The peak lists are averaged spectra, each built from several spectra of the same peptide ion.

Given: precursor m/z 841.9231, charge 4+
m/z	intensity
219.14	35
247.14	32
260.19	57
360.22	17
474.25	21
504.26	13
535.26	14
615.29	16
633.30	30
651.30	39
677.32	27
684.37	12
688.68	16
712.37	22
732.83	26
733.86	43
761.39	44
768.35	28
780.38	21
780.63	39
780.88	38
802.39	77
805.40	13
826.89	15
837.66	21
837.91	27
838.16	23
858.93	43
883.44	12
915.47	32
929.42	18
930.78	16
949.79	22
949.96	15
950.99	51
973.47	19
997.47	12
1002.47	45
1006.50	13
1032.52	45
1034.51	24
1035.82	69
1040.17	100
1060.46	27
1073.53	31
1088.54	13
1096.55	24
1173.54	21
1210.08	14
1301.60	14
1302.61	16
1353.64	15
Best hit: FVLSAGHGC[Carbamidomethyl]MLQYALLHLAGYDSVKEEDLK [0.99]
Mods: carbamidomethylation on C9 | Monoisotopic mass: 3363.6632 Da | From protein: Transketolase, chloroplastic (Q7SIC9) | Location: 72-101 | Residues the ladder does not order: F1-V2, G8-C9, A19-D22, S23-V24, L29-K30
Identified fragments: y2 at 260.19, y4 at 504.26, y5 at 633.30, y6 at 761.39, y8(2+) at 474.25, y12 at 1353.64, y12(2+) at 677.32, y13(2+) at 733.86, y14(2+) at 802.39, y14(3+) at 535.26, y15(2+) at 858.93, y16(2+) at 915.47, y17(2+) at 950.99, y18(2+) at 1032.52, y18(3+) at 688.68, y19(2+) at 1096.55, y24(3+) at 930.78, y25(3+) at 949.79, y26(3+) at 973.47, y27(3+) at 1002.47, y28(3+) at 1040.17, y28(4+) at 780.38, b2 at 247.14, b3 at 360.22, b7 at 712.37, b9 at 929.42, b10 at 1060.46, b11 at 1173.54, b12 at 1301.60, b12(2+) at 651.30, b13(2+) at 732.83, b14(2+) at 768.35, b17(2+) at 949.96, b18(2+) at 1006.50, b24(2+) at 1302.61, b27(3+) at 997.47, b28(3+) at 1035.82, y5-H2O at 615.29, a2 at 219.14, a7 at 684.37, precursor-NH3(4+) at 837.66, y28(4+) isotope at 780.63, y28(4+) 2nd isotope at 780.88, precursor-NH3(4+) isotope at 837.91, precursor-NH3(4+) 2nd isotope at 838.16

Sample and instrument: This one is from Zea mays. Fragmentation was done with CID.